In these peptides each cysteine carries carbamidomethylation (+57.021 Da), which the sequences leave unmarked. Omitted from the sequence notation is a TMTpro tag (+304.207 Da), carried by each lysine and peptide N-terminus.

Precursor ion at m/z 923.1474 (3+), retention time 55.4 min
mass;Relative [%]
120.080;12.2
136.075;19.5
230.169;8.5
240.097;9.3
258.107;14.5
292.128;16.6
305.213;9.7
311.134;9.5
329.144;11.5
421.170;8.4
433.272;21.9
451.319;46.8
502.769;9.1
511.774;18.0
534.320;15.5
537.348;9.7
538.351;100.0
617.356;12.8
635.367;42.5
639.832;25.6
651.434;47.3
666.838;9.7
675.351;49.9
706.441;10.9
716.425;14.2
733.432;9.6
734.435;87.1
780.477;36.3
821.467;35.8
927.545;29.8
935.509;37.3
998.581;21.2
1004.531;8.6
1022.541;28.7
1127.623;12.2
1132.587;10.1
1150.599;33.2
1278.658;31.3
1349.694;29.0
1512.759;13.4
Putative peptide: QTTVSNSQQAYQEAFEISK - secure
Mods: only the fixed ones
Formula: C108[13C]14H193N27[15N]4O41
Calculated mass: 2766.4321 Da
Mass error: -4.2 ppm
Matched intensity: 86%
Backbone bonds with an ion: 18 of 18
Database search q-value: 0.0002
Protein: 14-3-3 protein beta/alpha (YWHAB, P31946)
Residues: 141-159
Protein's organism: Homo sapiens
Order not shown by the fragments: none
Labelled peaks:
y2	538.35
b4	734.44
y3	651.43
y1	451.32
b3	635.37
b6	935.51
y4	780.48
b5	821.47
b8	1150.60
b9	1278.66
y5	927.55
b10	1349.69
b7	1022.54
b1	433.27
y6	998.58
imm Y	136.08
int YQ	292.13
b2	534.32
int QE	258.11
b4-18	716.43
b11	1512.76
b3-18	617.36
imm F	120.08
y7	1127.62
int QEA	329.14
a4	706.44
b8-18	1132.59
cleaved tag	305.21
int QEA-18	311.13
int QE-18	240.10
b7-18	1004.53
int YQE	421.17

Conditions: The sample was sourced from Homo sapiens. The sample: strain: SK-N-BE(2)C; material: cells; medium: DMEM with 10% fetal bovine serum; mixed conditions: Regorafenib vs DMSO vehicle, DHODH shRNA knockdown vs LacZ control; fraction: fraction 7. Protease used: trypsin. Peptides were fragmented with HCD and the spectra were recorded on Orbitrap Fusion Lumos.